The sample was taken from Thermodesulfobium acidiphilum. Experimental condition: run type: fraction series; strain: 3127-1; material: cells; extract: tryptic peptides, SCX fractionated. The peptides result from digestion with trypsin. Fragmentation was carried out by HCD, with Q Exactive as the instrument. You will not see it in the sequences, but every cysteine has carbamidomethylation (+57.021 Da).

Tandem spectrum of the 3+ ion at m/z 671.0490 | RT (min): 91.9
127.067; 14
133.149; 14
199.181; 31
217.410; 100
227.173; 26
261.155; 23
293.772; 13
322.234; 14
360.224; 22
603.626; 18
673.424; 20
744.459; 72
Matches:
- LIIAEDLEGEALATIVVNK [90%]
Modifications: none | Chemical formula: C90H155N21O30 | Theoretical neutral mass: 2010.1249 Da | Precursor error: +0.1 ppm | Intensity explained: 53% | Organism: Thermodesulfobium acidiphilum | Neutral mass: 2010.125 Da | Specificity: one end was not made by the enzyme | Order taken from the database: I3-L12, T14-V16, N18-K19
Matched peaks: a2 at 199.181, b2 at 227.173, y2 at 261.155, y3 at 360.224, y6 at 673.424, y7 at 744.459